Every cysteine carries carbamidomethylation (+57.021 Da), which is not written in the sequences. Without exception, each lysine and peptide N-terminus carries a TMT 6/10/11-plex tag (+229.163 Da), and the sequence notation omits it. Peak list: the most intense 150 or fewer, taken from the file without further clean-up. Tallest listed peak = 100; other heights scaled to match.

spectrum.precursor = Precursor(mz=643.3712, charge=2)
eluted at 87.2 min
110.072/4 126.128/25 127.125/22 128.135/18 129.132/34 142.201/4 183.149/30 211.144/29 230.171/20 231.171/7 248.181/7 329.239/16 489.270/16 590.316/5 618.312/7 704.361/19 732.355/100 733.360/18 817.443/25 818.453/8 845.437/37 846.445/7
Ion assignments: tag reporter 126.128, tag reporter 127.125, tag reporter 128.135, tag reporter 129.132, int. IP-CO 183.149, int. IP 211.144, cleaved tag 230.171, y2 231.171, b1 329.239, b2 489.270, a3 590.316, b3 618.312, a4 704.361, b4 732.355, b4 isotope 733.360, a5 817.443, a5 isotope 818.453, b5 845.437, b5 isotope 846.445
Proposed peptide: VCENIPIVL
Reliability: confident, 99%
Mods: only the fixed ones
Monoisotopic mass: 1284.7314 Da
Intensity explained: 97%
Backbone bonds with an ion: 6 of 8
From protein: GTP-binding nuclear protein Ran (ran, P79735)
Precursor neutral mass: 1284.728 Da
Specificity: one end was not made by the enzyme
Residues the ladder does not order: P6-I7, V8-L9

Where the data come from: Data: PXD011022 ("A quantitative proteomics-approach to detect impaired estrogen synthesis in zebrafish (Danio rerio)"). The origin of the sample is Danio rerio. Experimental condition: material: liver; time: 21 days exposure. Protease used: trypsin. Instrument used: Q Exactive.